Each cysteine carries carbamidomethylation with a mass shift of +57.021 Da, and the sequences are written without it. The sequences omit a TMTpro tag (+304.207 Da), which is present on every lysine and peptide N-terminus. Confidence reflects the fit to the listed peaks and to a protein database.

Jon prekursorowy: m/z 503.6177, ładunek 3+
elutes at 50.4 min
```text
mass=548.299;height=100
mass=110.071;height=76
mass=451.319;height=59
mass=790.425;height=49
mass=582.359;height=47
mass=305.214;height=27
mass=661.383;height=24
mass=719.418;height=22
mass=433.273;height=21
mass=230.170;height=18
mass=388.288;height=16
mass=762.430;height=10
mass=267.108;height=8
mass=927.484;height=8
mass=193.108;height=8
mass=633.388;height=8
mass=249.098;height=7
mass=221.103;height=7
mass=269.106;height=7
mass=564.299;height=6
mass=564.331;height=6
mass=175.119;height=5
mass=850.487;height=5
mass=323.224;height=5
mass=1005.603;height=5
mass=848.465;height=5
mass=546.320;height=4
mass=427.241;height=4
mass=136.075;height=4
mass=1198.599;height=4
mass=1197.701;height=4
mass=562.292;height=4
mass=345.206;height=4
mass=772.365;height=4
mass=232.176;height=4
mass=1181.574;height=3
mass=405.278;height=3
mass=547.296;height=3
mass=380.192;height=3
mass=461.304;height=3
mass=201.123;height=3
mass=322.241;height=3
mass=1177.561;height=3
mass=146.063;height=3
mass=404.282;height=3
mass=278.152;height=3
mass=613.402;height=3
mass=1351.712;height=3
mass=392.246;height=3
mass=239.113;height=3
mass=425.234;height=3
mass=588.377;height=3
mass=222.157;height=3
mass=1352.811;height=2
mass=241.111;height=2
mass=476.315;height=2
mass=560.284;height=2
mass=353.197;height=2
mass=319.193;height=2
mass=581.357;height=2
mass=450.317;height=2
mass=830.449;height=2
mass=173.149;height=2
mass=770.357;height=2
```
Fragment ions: 451.319: y1 +K, 582.359: y2 +M, 719.418: y3 +H, 848.465: y4 +E, 433.273: b1 +Q, 548.299: b2 +D, 661.383: b3 +I, 790.425: b4 +E, 927.484: b5 +H, 830.449: y4-H2O, 405.278: a1, 633.388: a3, 762.430: a4, 239.113: internal-EH-CO, 241.111: internal-HM-CO, 249.098: internal-EH-H2O, 267.108: internal-EH, 269.106: internal-HM, 380.192: internal-IEH, 110.071: imm H, 305.214: intact tag
Best match: QDIEHMK
Probability correct: 0.99
PTMs: only the fixed ones
Precursor error: -0.1 ppm
Backbone bonds with an ion: 6 of 6
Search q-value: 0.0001
Protein: Collagen alpha-1(XI) chain (Col11a1, Q61245)
Taxon: Mus musculus
Observed mass: 1507.831 Da
Order not fixed by the main ion series: none

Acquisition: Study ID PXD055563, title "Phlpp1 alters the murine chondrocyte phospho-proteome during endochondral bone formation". The origin of the sample is Mus musculus. The peptides result from digestion with trypsin. Analysis was carried out on Orbitrap Fusion Lumos.